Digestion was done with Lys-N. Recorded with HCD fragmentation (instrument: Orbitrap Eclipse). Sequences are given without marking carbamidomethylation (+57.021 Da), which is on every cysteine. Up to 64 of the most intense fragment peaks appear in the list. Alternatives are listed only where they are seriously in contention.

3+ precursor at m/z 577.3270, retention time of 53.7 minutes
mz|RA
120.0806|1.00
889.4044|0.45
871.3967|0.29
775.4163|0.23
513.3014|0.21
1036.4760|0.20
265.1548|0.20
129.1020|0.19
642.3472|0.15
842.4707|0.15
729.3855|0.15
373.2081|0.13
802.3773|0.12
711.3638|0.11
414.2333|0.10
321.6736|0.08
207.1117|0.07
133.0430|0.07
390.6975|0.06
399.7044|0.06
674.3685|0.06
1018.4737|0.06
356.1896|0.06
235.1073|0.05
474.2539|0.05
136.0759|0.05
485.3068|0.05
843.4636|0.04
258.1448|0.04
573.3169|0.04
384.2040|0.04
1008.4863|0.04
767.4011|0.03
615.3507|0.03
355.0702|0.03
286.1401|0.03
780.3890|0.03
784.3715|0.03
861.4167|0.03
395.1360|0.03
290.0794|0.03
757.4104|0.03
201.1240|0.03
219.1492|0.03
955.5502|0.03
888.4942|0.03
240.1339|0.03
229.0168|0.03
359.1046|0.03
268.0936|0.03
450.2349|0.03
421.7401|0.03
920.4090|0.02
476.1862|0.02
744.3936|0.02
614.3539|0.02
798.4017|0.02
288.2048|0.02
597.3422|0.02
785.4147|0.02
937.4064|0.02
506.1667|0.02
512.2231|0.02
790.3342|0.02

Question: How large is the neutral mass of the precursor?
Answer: It comes to 1728.959 Da, via (m/z − 1.00728) × 3.

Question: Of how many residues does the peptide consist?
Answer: Residues: 16.

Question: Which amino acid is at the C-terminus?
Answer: Lysine, i.e. K.

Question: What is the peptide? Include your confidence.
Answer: KGISQTNLITTVTPEK
Estimated confidence: very strong, 99%

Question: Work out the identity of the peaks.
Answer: y3 +PEK 373.2081; y4 +T 474.2539; y5 +V 573.3169; y6 +T 674.3685; y7 +T 775.4163; y8 +I 888.4942; b6 615.3507; b7 +N 729.3855; b8 +L 842.4707; b8^2 421.7401; b9 +I 955.5502; y1-H2O 129.1020; y2-H2O 258.1448; y7-H2O 757.4104; b6-H2O 597.3422; b7-H2O^2 356.1896

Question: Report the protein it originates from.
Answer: Band 4.1-like protein 3 (EPB41L3, Q9Y2J2), residues 457 to 472.